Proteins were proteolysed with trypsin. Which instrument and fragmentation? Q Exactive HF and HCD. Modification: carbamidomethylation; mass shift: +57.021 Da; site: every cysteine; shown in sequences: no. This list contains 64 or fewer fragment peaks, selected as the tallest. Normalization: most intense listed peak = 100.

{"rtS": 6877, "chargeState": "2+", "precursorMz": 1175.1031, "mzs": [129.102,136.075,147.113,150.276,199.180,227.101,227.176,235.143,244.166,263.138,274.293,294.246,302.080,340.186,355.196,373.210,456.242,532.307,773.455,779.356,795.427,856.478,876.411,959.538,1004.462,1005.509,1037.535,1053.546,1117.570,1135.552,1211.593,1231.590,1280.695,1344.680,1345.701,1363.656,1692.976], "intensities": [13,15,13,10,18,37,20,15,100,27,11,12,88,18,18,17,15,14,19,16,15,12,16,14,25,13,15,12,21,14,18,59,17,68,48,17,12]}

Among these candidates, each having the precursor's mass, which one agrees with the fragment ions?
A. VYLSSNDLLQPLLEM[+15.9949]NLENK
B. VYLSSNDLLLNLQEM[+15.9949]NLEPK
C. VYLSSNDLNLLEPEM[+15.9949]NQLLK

B, which is VYLSSNDLLLNLQEM[+15.9949]NLEPK. Compare the matched b and y ions: 5 for A, 11 for B and 4 for C.

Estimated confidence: 99%
Matched peaks: 147.11 = y1 +K, 244.17 = y2 +P, 373.21 = y3 +E, 876.41 = y7, 1004.46 = y8 +Q, 1117.57 = y9 +L, 1231.59 = y10 +N, 1344.68 = y11 +L, 263.14 = b2 +VY, 779.36 = b7, 1005.51 = b9 +LL, 129.10 = y1-H2O, 355.20 = y3-H2O, 235.14 = a2, 199.18 = int(LL-CO), 227.10 = int(EP), 227.18 = int(LL), 340.19 = int(LEP), 456.24 = int(NDLL), 136.08 = imm Y